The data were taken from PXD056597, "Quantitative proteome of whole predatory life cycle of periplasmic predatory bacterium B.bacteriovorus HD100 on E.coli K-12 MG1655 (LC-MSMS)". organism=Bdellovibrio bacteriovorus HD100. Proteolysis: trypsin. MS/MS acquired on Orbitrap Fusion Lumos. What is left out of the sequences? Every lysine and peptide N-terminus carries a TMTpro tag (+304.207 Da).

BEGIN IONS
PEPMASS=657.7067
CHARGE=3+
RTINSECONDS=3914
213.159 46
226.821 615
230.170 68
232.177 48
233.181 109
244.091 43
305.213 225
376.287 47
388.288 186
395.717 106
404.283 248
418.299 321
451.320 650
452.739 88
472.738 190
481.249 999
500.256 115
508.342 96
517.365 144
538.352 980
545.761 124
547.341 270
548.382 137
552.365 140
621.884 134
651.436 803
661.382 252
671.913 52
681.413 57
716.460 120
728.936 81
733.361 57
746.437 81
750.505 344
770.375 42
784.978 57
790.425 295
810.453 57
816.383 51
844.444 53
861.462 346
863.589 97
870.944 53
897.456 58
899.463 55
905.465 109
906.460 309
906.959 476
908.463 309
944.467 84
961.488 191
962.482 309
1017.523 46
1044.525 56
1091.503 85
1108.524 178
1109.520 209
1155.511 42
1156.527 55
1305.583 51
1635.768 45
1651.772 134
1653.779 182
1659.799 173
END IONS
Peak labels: 451.320 = y1; 538.352 = y2; 651.436 = y3; 750.505 = y4; 863.589 = y5; 418.299 = b1; 547.341 = b2; 661.382 = b3; 790.425 = b4; 961.488 = b6; 1108.524 = b7; 944.467 = b6-NH3; 1044.525 = b7-CH4SO; 1091.503 = b7-NH3; 305.213 = whole tag; 1109.520 = b7 isotope
Proposed sequence: IENENGM[Oxidation]IVLSK
Assignment confidence: 0.99
Formula: C73[13C]14H149N17[15N]4O27S
Error: -1.1 ppm
Intensity explained: 41%
From protein: Small ribosomal subunit protein bS1 (rpsA, Q6MP05)
Location: 109-120
Taxon: Bdellovibrio bacteriovorus
Order not fixed by the main ion series: N5-G6